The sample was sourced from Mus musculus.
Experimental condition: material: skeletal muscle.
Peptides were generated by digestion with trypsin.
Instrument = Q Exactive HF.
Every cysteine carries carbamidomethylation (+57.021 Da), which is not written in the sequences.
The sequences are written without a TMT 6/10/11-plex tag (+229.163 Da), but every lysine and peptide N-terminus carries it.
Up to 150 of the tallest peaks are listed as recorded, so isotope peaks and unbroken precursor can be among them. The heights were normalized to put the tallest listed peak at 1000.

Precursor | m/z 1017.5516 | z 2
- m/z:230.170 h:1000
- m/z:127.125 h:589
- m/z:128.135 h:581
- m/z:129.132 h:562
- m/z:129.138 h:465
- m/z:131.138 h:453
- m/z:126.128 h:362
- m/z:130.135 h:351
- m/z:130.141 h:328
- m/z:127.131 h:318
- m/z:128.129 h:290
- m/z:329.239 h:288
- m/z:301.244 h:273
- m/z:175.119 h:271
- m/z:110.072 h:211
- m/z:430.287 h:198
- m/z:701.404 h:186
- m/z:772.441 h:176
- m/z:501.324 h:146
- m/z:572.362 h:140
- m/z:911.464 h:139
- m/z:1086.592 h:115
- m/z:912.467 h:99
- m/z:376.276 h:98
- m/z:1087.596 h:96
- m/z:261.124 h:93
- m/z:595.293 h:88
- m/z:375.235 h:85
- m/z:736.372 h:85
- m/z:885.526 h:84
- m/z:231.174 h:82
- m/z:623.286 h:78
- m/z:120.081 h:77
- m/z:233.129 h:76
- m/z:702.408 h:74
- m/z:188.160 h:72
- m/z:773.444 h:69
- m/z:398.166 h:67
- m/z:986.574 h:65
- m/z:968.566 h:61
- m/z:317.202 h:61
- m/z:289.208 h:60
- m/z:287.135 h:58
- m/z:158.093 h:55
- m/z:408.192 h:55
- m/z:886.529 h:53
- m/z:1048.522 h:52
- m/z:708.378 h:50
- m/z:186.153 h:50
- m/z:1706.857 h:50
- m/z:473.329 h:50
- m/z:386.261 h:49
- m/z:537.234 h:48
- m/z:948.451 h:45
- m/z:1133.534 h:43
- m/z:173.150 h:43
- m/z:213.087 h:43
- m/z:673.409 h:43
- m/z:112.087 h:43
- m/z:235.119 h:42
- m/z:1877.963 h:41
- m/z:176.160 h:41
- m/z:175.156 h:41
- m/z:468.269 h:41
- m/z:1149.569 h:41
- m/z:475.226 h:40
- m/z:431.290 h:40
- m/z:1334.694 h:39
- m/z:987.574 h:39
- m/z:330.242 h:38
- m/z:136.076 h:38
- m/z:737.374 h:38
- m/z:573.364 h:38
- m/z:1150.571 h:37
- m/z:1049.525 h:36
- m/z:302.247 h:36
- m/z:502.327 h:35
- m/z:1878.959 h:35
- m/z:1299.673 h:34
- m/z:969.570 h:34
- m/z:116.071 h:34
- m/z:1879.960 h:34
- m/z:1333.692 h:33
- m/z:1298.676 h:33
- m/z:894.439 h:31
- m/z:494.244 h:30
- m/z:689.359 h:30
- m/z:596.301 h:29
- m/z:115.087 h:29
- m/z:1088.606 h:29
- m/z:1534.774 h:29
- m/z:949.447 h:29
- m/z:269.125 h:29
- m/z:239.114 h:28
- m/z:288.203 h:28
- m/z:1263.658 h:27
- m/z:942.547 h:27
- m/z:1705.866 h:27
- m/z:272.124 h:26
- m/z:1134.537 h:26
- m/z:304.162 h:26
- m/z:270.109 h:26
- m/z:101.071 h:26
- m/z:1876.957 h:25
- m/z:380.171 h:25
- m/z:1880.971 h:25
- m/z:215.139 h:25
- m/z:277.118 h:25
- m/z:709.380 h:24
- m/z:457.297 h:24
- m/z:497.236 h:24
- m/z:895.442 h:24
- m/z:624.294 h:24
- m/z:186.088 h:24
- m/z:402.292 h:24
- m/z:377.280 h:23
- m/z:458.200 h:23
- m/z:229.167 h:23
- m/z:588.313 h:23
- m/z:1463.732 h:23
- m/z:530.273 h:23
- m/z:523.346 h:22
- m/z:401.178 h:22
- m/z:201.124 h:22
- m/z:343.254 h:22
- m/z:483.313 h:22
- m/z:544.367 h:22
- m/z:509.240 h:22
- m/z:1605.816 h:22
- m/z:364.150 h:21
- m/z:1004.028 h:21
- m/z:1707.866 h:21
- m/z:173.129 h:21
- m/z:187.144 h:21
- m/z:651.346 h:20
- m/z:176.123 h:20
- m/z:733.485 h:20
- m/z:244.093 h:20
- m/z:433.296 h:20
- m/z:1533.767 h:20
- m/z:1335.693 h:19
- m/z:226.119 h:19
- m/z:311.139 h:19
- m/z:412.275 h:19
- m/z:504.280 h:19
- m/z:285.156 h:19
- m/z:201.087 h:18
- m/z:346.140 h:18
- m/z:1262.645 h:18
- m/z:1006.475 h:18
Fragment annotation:
* 175.119 = y1 +R
* 288.203 = y2 +L
* 375.235 = y3 +S
* 504.280 = y4 +E
* 651.346 = y5 +F
* 911.464 = y7 +PY
* 1048.522 = y8 +H
* 1149.569 = y9 +T
* 1262.645 = y10 +L
* 1333.692 = y11 +A
* 1533.767 = y13 +AE
* 1705.866 = y15 +TA
* 329.239 = b1 +V
* 430.287 = b2 +T
* 501.324 = b3 +A
* 572.362 = b4 +A
* 701.404 = b5 +E
* 772.441 = b6 +A
* 885.526 = b7 +L
* 986.574 = b8 +T
* 158.093 = y1-NH3
* 894.439 = y7-NH3
* 412.275 = b2-H2O
* 483.313 = b3-H2O
* 968.566 = b8-H2O
* 301.244 = a1
* 402.292 = a2
* 473.329 = a3
* 544.367 = a4
* 673.409 = a5
* 173.129 = internal SL-CO
* 187.144 = internal LT-CO
* 201.087 = internal AE
* 201.124 = internal SL
* 215.139 = internal LT
* 233.129 = internal PY-CO
* 235.119 = internal HP
* 239.114 = internal TH
* 261.124 = internal PY
* 272.124 = internal AAE
* 277.118 = internal FE
* 311.139 = internal YF
* 346.140 = internal FES-H2O
* 364.150 = internal FES
* 408.192 = internal PYF
* 537.234 = internal PYFE
* 110.072 = imm. H
* 112.087 = imm. R-NH3
* 120.081 = imm. F
* 136.076 = imm. Y
* 230.170 = whole tag
* 126.128 = reporter ion
* 127.125 = reporter ion
* 127.131 = reporter ion
* 128.129 = reporter ion
* 128.135 = reporter ion
* 129.132 = reporter ion
* 129.138 = reporter ion
* 130.135 = reporter ion
* 130.141 = reporter ion
* 131.138 = reporter ion
* 176.123 = y1 M+1
* 231.174 = whole tag M+1
* 302.247 = a1 M+1
* 330.242 = b1 M+1
* 431.290 = b2 M+1
* 502.327 = b3 M+1
* 573.364 = b4 M+1
* 702.408 = b5 M+1
* 773.444 = b6 M+1
* 886.529 = b7 M+1
* 895.442 = y7-NH3 M+1
* 912.467 = y7 M+1
* 969.570 = b8-H2O M+1
* 987.574 = b8 M+1
* 1049.525 = y8 M+1
* 1150.571 = y9 M+1
* 1263.658 = y10 M+1
* 1334.694 = y11 M+1
* 1335.693 = y11 M+2
* 1534.774 = y13 M+1
* 1706.857 = y15 M+1
* 1707.866 = y15 M+2
Possible identities:
* VTAAEALTHPYFESLR (confidence 0.99)
PTMs: only the fixed ones | Chemical formula: C90[13C]4H145N22[15N]O27 | Calculated monoisotopic mass: 2033.0785 Da | Backbone bonds with an ion: 14 of 15 | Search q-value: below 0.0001 | Species: Mus musculus | Stretches of unproven order: P10-Y11